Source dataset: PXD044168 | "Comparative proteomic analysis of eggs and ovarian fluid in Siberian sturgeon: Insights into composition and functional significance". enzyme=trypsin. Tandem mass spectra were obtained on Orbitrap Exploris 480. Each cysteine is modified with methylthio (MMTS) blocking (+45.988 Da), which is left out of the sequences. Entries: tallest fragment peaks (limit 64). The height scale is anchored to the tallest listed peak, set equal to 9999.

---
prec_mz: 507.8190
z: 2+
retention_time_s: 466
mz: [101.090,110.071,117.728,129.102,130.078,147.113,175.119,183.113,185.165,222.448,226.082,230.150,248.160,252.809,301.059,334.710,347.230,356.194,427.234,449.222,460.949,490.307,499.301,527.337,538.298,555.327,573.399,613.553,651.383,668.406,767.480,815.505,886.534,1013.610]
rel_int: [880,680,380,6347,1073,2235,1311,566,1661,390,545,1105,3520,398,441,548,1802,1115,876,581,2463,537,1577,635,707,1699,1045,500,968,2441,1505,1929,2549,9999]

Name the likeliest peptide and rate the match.
KANQIIVTK
Probability: 99%
Alternatives: none in contention

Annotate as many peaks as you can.
* 129.102 = y1-H2O
* 147.113 = y1
* 183.113 = b2-NH3
* 230.150 = y2-H2O
* 248.160 = y2
* 334.710 = b6++
* 347.230 = y3
* 356.194 = internal NQI
* 427.234 = internal ANQI
* 499.301 = parent-NH3++
* 538.298 = b5-NH3
* 555.327 = b5
* 573.399 = y5
* 651.383 = b6-NH3
* 668.406 = b6
* 767.480 = b7
* 815.505 = y7
* 886.534 = y8